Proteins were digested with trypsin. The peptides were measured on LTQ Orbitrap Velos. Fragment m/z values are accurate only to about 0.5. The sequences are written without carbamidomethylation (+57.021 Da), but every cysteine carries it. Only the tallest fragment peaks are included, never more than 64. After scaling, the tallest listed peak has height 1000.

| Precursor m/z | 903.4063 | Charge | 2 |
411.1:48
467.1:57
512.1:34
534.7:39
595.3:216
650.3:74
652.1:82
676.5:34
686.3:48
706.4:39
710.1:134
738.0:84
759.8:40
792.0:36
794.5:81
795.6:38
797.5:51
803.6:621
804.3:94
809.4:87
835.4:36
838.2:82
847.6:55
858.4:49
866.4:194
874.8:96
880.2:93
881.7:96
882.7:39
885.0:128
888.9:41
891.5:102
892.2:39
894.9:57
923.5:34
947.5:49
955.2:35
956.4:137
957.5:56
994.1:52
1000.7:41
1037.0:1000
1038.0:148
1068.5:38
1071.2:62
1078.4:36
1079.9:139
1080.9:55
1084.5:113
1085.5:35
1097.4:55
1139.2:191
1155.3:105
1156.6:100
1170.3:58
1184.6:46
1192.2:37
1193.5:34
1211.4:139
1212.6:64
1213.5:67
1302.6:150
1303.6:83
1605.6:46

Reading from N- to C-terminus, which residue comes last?
Lysine, K.

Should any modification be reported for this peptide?
No, none.

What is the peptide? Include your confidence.
  TVMGDFAQFVDKCCK [near certain]

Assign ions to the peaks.
467.1: y(3)+ +CCK
595.3: y(4)+ +K
710.1: y(5)+ +D
809.4: y(6)+ +V
956.4: y(7)+ +F
1084.5: y(8)+ +Q
1302.6: y(10)+ +FA
652.1: y(10)++
738.0: y(12)++ +GD
1605.6: y(13)+ +M
803.6: y(13)++
1211.4: b(11)+
794.5: y(13)-H2O++
1068.5: a(10)+
957.5: y(7)+ 13C
1085.5: y(8)+ 13C
1212.6: b(11)+ 13C
1303.6: y(10)+ 13C

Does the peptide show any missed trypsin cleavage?
The missed-cleavage count is 1, with no cut after K12.

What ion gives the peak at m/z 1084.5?
For m/z 1084.5, the assignment is y(8)+: the last 8 residues (QFVDKCCK), charge 1+.